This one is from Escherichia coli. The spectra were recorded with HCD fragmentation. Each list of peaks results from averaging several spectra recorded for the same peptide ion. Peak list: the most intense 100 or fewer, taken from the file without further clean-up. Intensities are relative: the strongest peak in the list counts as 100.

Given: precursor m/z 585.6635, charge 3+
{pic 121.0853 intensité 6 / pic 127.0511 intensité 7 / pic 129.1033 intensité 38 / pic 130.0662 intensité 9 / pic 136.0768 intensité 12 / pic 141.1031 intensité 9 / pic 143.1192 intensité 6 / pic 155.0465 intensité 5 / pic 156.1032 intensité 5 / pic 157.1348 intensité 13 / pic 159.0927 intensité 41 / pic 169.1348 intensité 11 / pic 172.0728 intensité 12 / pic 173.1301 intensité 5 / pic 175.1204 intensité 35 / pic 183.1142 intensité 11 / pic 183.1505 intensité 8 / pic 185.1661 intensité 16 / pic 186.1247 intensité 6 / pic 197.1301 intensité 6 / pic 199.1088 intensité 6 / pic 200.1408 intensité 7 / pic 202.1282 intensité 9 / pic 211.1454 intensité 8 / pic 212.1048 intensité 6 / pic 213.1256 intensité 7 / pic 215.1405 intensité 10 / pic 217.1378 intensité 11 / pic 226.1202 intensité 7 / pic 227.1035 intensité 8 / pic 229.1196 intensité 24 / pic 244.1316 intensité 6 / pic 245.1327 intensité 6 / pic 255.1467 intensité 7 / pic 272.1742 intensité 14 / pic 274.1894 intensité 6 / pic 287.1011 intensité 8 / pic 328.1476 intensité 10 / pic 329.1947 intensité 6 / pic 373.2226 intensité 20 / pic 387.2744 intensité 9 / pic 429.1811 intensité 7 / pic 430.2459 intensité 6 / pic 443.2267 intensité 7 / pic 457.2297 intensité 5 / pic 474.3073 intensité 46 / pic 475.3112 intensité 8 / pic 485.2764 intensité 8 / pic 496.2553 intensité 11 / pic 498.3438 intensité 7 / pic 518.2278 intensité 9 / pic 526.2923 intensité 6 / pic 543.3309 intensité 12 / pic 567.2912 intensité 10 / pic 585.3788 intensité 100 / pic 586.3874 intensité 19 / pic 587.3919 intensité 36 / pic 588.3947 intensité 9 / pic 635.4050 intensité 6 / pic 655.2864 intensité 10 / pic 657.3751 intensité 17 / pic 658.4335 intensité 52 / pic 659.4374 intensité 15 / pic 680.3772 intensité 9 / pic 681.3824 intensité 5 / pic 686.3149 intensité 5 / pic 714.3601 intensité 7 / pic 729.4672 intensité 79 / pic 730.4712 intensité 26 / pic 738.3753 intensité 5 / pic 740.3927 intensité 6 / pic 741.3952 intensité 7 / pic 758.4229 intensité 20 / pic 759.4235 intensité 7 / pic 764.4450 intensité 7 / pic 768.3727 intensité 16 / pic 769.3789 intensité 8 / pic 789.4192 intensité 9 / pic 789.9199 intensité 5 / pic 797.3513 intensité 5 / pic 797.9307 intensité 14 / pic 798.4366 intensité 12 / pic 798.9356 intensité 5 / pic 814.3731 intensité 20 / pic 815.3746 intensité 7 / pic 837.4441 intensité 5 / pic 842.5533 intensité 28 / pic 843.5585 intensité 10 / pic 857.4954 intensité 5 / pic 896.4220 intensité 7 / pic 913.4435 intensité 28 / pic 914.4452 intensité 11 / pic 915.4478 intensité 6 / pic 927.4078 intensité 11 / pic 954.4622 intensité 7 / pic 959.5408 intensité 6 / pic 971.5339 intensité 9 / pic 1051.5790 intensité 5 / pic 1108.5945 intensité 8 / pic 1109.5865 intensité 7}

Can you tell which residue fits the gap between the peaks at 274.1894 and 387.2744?
The gap is 113.0850, which matches leucine or isoleucine (L/I), residue mass 113.0841.

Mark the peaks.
{"175.1204": "y1 +R", "274.1894": "y2 +V", "387.2744": "y3 +L", "474.3073": "y4 +S", "587.3919": "y5 +I", "658.4335": "y6 +A", "729.4672": "y7 +A", "842.5533": "y8 +L", "172.0728": "b2 +GN", "287.1011": "b3 +D", "686.3149": "b7", "814.3731": "b8 +Q", "913.4435": "b9 +V", "457.2297": "b9 2+", "155.0465": "b2-NH3", "797.3513": "b8-NH3", "896.4220": "b9-NH3", "485.2764": "int. KEQV", "475.3112": "y4 isotope", "588.3947": "y5 isotope", "659.4374": "y6 isotope", "730.4712": "y7 isotope", "815.3746": "b8 isotope", "843.5585": "y8 isotope", "914.4452": "b9 isotope", "915.4478": "b9 2nd isotope"}

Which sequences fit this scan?
GNDAAKEQVLAAISLVR
Chance of being right: 99%

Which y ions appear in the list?
y1, y2, y3, y4, y5, y6, y7 and y8.

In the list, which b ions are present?
b2, b3, b7, b8 and b9.

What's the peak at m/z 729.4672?
Peak m/z 729.4672 -> y7: the last 7 residues (AAISLVR), charge 1+.